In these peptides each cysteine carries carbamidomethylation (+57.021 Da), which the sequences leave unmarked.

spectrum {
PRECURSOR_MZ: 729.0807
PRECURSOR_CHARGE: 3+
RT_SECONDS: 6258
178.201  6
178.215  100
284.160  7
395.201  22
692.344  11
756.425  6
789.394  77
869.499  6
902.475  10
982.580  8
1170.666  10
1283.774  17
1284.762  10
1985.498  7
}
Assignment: STLLK(+114.04)LLTGELLPTDGMIR
Conf.: 60%
Neutral mass: 2184.220 Da
Annotation:
284.160,b3-18
395.201,y7^2
692.344,y6
756.425,y14-17^2
789.394,y7
902.475,y8
1170.666,b10
1283.774,b11

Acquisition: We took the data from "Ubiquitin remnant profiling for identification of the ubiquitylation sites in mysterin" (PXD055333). The biological source of the sample is Homo sapiens. The sample: strain: HEK293T; material: cells; genotype: mysterin wild type overexpression; extract: K-ε-GG ubiquitin remnant peptide enrichment. The protease here was trypsin. Instrument and fragmentation method: Orbitrap Fusion Lumos, HCD.